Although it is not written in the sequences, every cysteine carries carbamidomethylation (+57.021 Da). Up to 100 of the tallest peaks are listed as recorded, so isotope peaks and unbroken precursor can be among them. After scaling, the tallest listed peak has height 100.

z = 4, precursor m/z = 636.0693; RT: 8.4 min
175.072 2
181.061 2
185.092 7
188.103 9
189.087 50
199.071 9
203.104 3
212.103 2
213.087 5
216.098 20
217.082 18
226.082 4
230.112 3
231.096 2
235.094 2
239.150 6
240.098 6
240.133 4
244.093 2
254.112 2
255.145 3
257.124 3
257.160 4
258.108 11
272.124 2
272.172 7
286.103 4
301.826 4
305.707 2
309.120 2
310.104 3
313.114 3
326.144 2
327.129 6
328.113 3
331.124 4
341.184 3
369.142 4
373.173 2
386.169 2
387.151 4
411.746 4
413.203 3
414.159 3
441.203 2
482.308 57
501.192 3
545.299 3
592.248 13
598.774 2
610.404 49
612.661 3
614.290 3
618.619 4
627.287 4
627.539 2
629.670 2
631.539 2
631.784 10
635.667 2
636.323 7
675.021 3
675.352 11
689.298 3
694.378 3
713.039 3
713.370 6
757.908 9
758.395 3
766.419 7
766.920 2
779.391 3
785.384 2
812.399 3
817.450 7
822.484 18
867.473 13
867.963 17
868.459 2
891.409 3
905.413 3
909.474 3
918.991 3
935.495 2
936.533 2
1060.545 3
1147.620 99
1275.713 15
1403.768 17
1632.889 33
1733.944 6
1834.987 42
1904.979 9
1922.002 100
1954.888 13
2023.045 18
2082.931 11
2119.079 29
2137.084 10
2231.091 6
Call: TSSENTSTTTQQKPNNPDKPIPR, probability 0.99
Calculated mass: 2540.2467 Da | Mass error: +0.6 ppm | Backbone bonds with an ion: 16 of 22 | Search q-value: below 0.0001 | Species: Sordaria macrospora | Observed mass: 2540.248 Da
Assigned peaks: 272.172 [y2], 482.308 [y4], 610.404 [y5], 305.707 [y5²⁺], 822.484 [y7], 411.746 [y7²⁺], 936.533 [y8], 1147.620 [y10], 1275.713 [y11], 1403.768 [y12], 766.419 [y13²⁺], 1632.889 [y14], 1733.944 [y15], 867.473 [y15²⁺], 1834.987 [y16], 1922.002 [y17], 2023.045 [y18], 675.021 [y18³⁺], 2137.084 [y19], 713.039 [y19³⁺], 189.087 [b2], 255.145 [y2-NH3], 757.908 [y13-NH3²⁺], 909.474 [y16-NH3²⁺], 1904.979 [y17-NH3], 2119.079 [y19-H2O], 1060.545 [y19-NH3²⁺], 258.108 [b3-H2O], 387.151 [b4-H2O], 501.192 [b5-H2O], 689.298 [b13-NH3²⁺], 175.072 [internal SS], 185.092 [internal PD-CO], 188.103 [internal NT-CO], 199.071 [internal SE-H2O], 203.104 [internal TT], 212.103 [internal PN], 213.087 [internal PD], 216.098 [internal NT], 217.082 [internal SE], 226.082 [internal EN-H2O], 230.112 [internal TQ], 244.093 [internal EN], 257.124 [internal QQ], 257.160 [internal QK], 313.114 [internal SEN-H2O], 326.144 [internal PNN], 327.129 [internal NPD], 331.124 [internal SEN], 341.184 [internal PDK], 713.370 [y19³⁺+i], 766.920 [y13²⁺+i]

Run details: This one is from Sordaria macrospora. Recorded for this sample: strain: R19027 (wild type); genotype: wild type; genome: PRJNA391581; material: mycelium; time: 7 days; medium: BMM liquid medium; method: trypsin digestion, pH 8. Proteins were digested with trypsin.